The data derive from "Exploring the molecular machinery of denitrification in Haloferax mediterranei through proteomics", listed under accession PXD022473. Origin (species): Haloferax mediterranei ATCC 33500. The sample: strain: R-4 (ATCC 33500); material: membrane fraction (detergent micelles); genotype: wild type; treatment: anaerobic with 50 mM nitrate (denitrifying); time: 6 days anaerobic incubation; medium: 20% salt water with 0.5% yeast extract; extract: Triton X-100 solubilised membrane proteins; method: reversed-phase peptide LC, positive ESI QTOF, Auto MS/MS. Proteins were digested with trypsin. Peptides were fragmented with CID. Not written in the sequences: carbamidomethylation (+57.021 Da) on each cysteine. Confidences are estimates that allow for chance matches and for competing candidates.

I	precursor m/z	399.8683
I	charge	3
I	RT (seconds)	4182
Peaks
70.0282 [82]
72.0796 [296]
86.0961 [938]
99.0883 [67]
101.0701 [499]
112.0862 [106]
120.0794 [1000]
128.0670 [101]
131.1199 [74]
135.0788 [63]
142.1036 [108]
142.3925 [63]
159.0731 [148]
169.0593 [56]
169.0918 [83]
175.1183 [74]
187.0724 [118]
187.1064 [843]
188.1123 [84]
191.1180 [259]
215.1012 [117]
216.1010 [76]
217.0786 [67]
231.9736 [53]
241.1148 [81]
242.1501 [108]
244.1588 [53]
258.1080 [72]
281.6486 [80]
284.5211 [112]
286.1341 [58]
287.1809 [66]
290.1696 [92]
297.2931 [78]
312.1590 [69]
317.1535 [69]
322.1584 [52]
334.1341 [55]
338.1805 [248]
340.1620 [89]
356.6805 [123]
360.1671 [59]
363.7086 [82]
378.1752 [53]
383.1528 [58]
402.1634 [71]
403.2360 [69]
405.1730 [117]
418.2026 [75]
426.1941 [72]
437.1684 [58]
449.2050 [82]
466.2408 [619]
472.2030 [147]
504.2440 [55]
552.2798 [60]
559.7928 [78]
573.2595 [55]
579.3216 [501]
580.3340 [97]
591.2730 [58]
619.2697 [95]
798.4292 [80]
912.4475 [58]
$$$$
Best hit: DVADAFLQYR - high
Modifications: none | Calculated monoisotopic mass: 1196.5826 Da | Protein match: Gas vesicle protein C (gvpC, Q02228) | Position in protein: 190-199 | Measured neutral mass: 1196.583 Da | Residues the ladder does not order: D1-V2, D4-A5
What each peak is: imm. V at 72.0796, imm. L/I at 86.0961, imm. Q at 101.0701, imm. R-NH3 at 112.0862, imm. F at 120.0794, y1 at 175.1183, int. AD at 187.0724, a2 at 187.1064, b2 at 215.1012, int. LQ at 242.1501, int. ADA at 258.1080, y4-NH3^2 at 281.6486, b3 at 286.1341, y4^2 at 290.1696, y2 at 338.1805, b4-H2O at 383.1528, int. ADAF at 405.1730, y3 at 466.2408, b5 at 472.2030, int. FLQY at 552.2798, y4 at 579.3216, a6 at 591.2730, b6 at 619.2697, y7 at 912.4475